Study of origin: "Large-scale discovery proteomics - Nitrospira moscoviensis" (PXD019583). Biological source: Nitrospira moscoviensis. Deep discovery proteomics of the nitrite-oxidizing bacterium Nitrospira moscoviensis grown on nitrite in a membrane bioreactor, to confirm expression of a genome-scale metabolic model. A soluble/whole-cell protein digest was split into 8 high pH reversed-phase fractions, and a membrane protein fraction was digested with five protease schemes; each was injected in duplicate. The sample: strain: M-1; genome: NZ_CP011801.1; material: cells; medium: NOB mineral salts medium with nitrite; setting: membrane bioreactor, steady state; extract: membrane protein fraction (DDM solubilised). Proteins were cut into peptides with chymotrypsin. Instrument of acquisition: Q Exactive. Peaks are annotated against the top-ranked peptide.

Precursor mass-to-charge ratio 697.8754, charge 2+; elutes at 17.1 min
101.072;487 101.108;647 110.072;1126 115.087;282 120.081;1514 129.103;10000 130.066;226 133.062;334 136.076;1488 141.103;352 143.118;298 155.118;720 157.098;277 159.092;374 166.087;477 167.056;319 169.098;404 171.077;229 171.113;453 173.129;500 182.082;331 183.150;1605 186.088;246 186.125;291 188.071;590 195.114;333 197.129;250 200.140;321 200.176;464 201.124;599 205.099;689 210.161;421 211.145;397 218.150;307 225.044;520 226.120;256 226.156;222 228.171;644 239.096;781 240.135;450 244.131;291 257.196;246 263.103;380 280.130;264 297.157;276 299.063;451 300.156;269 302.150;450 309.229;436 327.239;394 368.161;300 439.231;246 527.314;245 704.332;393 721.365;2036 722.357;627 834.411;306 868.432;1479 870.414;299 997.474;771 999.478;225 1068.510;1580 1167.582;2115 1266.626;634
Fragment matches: y1 +Y (182.082), y3 +TR (439.231), y6 +PAN (721.365), y7 +F (868.432), y8 +E (997.474), y9 +A (1068.510), y10 +V (1167.582), b2 +KV (228.171), b3 +V (327.239), b5 +AE (527.314), y6-NH3 (704.332), b2-H2O (210.161), b2-NH3 (211.145), b3-H2O (309.229), a1 (101.108), a2 (200.176), internal VAE (300.156), F immonium (120.081), Y immonium (136.076)
Match: KVVAEFPANTRY
Certainty: 99%
Theoretical neutral mass: 1393.7354 Da
Error: +0.6 ppm
Share of listed intensity explained: 35%
Backbone bonds with an ion: 7 of 11
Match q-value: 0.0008
Protein match: DUF6754 domain-containing protein (NITMOv2_3300, A0A0K2GFG0)
Residues: 78-89
Stretches of unproven order: K1-V2, P7-N9, T10-R11